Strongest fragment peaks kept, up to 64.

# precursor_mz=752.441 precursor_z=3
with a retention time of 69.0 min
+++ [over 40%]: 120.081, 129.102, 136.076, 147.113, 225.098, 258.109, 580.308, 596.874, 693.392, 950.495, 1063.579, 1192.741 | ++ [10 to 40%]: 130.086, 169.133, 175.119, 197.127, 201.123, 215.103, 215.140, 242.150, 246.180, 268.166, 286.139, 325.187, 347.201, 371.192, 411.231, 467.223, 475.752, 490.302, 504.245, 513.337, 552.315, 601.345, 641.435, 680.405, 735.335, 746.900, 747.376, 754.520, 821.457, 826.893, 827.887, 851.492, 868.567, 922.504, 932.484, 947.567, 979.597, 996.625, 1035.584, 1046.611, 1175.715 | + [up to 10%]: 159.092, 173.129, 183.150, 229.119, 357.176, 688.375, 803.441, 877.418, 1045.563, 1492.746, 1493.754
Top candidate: HSLELIQELPVQNLKPAVVK
Conf.: 99%
PTMs: none; Formula: C103H175N27O29; Share of listed intensity explained: 73%; Backbone bonds with an ion: 15 of 19
Explained peaks: 129.102 (y1-H2O+); 130.086 (y1-NH3+); 147.113 (y1+); 169.133 (internal PV-CO); 173.129 (y3++); 197.127 (internal PV); 201.123 (internal SL); 225.098 (b2+); 242.150 (internal IQ); 246.180 (y2+); 258.109 (internal QE); 268.166 (internal PAV); 325.187 (internal PVQ); 347.201 (b6++); 371.192 (internal IQE); 411.231 (b7++); 467.223 (b4+); 475.752 (b8++); 490.302 (y9-NH3++); 513.337 (y5+); 552.315 (a5+); 580.308 (b5+); 596.874 (y11++); 641.435 (y6+); 680.405 (internal PVQNLK); 693.392 (b6+); 754.520 (y7+); 803.441 (b7-H2O+); 821.457 (b7+); 868.567 (y8+); 922.504 (a8+); 932.484 (b8-H2O+); 950.495 (b8+); 979.597 (y9-NH3+); 996.625 (y9+); 1035.584 (a9+); 1045.563 (b9-H2O+); 1063.579 (b9+); 1175.715 (y11-NH3+); 1192.741 (y11+)

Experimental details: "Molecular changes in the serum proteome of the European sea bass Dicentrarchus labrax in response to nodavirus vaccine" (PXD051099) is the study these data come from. Sample organism: Dicentrarchus labrax. Sample conditions: material: blood serum. The digest was prepared with trypsin. The spectra were recorded on Orbitrap Exploris 480.